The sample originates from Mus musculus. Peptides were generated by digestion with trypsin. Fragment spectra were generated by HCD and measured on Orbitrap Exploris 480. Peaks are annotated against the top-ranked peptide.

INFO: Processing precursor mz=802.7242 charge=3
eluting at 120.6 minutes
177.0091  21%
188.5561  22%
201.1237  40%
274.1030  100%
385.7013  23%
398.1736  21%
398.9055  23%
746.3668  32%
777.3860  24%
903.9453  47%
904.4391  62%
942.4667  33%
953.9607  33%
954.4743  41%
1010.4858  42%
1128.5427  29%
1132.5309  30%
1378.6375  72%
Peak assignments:
- 942.4667: y9
- 1128.5427: y10 +W
- 1378.6375: y12 +SY
- 746.3668: y13++ +I
- 903.9453: y16++ +DSI
- 1010.4858: y18++ +NV
- 274.1030: b3 +SAD
- 201.1237: SI internal
- 904.4391: y16++ 13C
Top hit: SADLNVDSIISYWKDHGAASEK - 90%
PTMs: none; Theoretical neutral mass: 2405.1499 Da; Explained intensity: 66%; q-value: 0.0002; From protein: Chitinase-like protein 3 (Chil3, O35744); Protein positions: 238-259; Species: Mus musculus; Neutral mass: 2405.151 Da